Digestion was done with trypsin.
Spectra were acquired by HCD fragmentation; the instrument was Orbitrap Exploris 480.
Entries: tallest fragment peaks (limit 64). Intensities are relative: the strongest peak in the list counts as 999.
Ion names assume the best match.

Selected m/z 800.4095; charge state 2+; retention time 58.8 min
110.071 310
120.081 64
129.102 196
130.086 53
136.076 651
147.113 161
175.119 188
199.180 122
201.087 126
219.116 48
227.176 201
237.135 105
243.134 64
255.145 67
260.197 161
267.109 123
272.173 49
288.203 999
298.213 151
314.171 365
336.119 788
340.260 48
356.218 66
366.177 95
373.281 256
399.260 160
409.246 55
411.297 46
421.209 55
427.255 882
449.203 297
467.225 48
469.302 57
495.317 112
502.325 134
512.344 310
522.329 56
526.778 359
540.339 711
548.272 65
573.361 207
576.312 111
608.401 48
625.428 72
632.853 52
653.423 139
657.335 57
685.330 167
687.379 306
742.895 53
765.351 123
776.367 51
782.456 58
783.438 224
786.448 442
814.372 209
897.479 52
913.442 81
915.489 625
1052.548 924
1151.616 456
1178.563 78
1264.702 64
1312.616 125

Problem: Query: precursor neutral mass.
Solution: 1598.804 Da = 2 × (m/z − 1.00728).

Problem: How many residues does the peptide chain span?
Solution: It has 14 residues.

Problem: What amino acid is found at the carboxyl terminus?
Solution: Arginine (R).

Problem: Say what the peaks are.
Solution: 110.071 = imm H; 136.076 = imm Y; 175.119 = y1+; 237.135 = VH internal; 267.109 = HE internal; 288.203 = y2+; 336.119 = b3+; 366.177 = VHE internal; 421.209 = a4+; 449.203 = b4+; 526.778 = y9++; 548.272 = b5+; 576.312 = y10++; 632.853 = y11++; 657.335 = a6+; 685.330 = b6+; 687.379 = y6+; 742.895 = y13++; 786.448 = y7+; 814.372 = b7+; 897.479 = y8-H2O+; 913.442 = b8+; 915.489 = y8+; 1052.548 = y9+; 1151.616 = y10+; 1264.702 = y11+; 1312.616 = b12+

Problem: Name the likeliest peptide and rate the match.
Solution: DGYIVHEVGNIDLR (prob. 99%)